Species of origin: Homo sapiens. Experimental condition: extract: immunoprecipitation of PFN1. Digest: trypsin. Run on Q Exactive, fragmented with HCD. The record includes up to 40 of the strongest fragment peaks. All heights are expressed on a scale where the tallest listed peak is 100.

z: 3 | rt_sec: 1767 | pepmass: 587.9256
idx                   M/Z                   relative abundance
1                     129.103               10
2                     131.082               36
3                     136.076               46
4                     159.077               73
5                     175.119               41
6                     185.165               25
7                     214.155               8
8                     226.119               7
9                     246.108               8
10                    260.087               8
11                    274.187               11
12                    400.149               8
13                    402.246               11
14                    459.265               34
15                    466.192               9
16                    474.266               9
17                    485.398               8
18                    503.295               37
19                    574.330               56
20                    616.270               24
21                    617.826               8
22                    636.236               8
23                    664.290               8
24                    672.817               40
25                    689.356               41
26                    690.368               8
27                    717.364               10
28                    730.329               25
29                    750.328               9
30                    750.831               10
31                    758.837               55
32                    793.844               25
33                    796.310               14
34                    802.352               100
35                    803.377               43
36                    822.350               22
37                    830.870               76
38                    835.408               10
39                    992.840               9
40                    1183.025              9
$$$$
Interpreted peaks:
131.082 a2
136.076 imm. Y
159.077 b2
175.119 y1
246.108 b3
260.087 internal SGD
274.187 y2
400.149 b5-H2O
402.246 y3
503.295 y4
574.330 y5
616.270 y10++
672.817 y11++
689.356 y6
730.329 y12++
750.328 y13-NH3++
750.831 y13-NH3++ isotope
758.837 y13++
793.844 y14-NH3++
796.310 b8
802.352 y14++
822.350 y15-NH3++
830.870 y15++
Leading candidate: TGSGDIENYNDATQVR, carrying a sodium ion in place of a proton (+21.982 Da) at an undetermined site
Assignment confidence: very likely
Observed mass: 1760.755 Da